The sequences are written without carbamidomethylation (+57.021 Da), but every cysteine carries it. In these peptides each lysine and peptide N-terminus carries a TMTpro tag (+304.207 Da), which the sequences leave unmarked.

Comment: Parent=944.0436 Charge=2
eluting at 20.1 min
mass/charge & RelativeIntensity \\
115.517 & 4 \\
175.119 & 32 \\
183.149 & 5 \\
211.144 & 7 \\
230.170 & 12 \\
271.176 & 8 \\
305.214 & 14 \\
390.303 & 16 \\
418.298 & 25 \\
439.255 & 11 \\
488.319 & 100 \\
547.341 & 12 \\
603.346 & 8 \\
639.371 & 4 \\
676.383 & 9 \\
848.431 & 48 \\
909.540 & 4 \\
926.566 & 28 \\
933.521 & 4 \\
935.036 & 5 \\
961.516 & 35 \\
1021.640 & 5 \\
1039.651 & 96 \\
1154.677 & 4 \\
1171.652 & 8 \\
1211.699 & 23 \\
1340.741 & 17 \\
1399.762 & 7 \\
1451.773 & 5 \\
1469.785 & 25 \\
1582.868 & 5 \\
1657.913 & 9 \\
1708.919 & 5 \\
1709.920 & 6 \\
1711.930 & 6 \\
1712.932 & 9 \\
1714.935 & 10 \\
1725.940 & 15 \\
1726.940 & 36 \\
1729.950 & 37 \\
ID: IEEGDLPLIDSLIR
P(correct): 99%
Modifications: only the fixed ones
Chemical formula: C78[13C]7H144N18[15N]2O27
Explained intensity: 79%
Cleavages seen: 10 of 13
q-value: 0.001
Residues the ladder does not order: P7-L8, S11-I13
Fragment assignments: y(1) 175.119; y(4) 488.319; y(5) 603.346; y(8) 926.566; y(9) 1039.651; y(10) 1154.677; y(11) 1211.699; y(12) 1340.741; y(13) 1469.785; b(1) 418.298; b(2) 547.341; b(3) 676.383; b(5) 848.431; b(6) 961.516; b(8) 1171.652; b(10) 1399.762; y(2)-NH3 271.176; y(8)-NH3 909.540; y(9)-H2O 1021.640; y(13)-H2O 1451.773; a(1) 390.303; a(6) 933.521; prec-H2O^2 935.036; internal LP-CO 183.149; internal LP 211.144; internal DLPL 439.255; internal PLIDSL 639.371; cleaved tag 305.214

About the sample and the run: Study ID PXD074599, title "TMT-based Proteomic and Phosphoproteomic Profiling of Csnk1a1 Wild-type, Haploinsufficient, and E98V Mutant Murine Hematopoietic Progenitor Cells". The sample material stems from Mus musculus. Sample conditions: material: hematopoietic progenitor cells; extract: total proteome; mixed genotypes: Csnk1a1 wild type, heterozygous floxed, haploinsufficient, E98V mutant; fraction: 28. Enzymatic digestion was performed using trypsin. Instrument = Orbitrap Exploris 480; fragmentation = HCD.